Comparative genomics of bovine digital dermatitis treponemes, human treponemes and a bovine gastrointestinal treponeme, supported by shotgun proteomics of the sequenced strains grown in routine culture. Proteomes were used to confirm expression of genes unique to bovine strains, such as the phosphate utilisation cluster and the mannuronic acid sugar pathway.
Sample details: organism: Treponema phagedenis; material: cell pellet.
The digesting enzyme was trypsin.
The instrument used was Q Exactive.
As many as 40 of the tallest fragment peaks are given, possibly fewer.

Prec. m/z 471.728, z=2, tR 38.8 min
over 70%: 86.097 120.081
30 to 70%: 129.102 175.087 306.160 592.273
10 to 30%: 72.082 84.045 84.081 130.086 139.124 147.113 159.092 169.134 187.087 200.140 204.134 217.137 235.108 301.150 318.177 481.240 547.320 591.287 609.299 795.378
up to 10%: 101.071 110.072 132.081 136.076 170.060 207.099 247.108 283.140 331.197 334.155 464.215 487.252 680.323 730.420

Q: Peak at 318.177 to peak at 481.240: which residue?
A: A gap of 163.063 fits tyrosine (Y), residue mass 163.063.

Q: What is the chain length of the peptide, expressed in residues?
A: The peptide is 7 residues long.

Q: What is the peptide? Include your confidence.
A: FWQYNGK [confident]

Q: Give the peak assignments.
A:
imm Q-NH3 84.05
imm K-NH3 84.08
imm Q 101.07
imm F 120.08
y1-H2O 129.10
y1-NH3 130.09
imm Y 136.08
y1 147.11
imm W 159.09
y2 204.13
y3-NH3 301.15
a2 306.16
y3 318.18
b2 334.16
y4-NH3 464.22
y4 481.24
y5-NH3 592.27
y5 609.30
y6 795.38

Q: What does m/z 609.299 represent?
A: Ion: y5. m/z: 609.299. Corresponds to the last 5 residues (QYNGK), charge 1+.

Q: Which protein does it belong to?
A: Solute-binding protein family 5 domain-containing protein (TPHV1_70020, A0A0B7GZT4, Treponema phagedenis), residues 214 to 220; it is shared, with other genes numbering 1.